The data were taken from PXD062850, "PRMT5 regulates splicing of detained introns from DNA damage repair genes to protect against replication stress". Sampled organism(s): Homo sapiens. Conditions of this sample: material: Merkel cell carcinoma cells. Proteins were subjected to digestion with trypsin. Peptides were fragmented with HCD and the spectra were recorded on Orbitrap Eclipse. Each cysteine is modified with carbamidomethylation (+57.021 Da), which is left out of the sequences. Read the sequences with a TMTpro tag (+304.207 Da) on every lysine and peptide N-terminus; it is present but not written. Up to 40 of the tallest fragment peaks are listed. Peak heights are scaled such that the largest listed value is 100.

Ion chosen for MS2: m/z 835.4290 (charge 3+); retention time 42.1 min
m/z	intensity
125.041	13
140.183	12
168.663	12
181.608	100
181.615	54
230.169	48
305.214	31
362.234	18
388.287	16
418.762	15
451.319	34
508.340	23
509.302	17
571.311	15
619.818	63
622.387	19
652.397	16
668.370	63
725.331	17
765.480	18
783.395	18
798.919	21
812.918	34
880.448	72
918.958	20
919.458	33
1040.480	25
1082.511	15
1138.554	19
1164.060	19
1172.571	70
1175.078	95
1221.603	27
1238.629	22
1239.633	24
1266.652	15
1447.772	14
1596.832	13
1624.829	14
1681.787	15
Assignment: GFLTERDDILCPDCGK
Match confidence: 99%
Chemical formula: C95[13C]14H176N24[15N]4O34S2
Calculated monoisotopic mass: 2503.2696 Da
Precursor error: -1.8 ppm
Matched intensity: 50%
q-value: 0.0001
Protein's organism: Homo sapiens
Residues whose order the peaks leave open: T4-D8
Peak identities:
125.041	13	?
140.183	12	?
168.663	12	?
181.608	100	?
181.615	54	?
230.169	48	?
305.214	31	intact tag
362.234	18	b1
388.287	16	?
418.762	15	?
451.319	34	y1
508.340	23	y2
509.302	17	b2
571.311	15	?
619.818	63	b8(2+)
622.387	19	b3
652.397	16	?
668.370	63	y3
725.331	17	?
765.480	18	?
783.395	18	y4
798.919	21	?
812.918	34	b11(2+)
880.448	72	y5
918.958	20	b13(2+)
919.458	33	b13(2+) M+1
1040.480	25	y6
1082.511	15	?
1138.554	19	?
1164.060	19	?
1172.571	70	?
1175.078	95	?
1221.603	27	b8-NH3
1238.629	22	b8
1239.633	24	b8 M+1
1266.652	15	y8
1447.772	14	b10-NH3
1596.832	13	a11
1624.829	14	b11
1681.787	15	?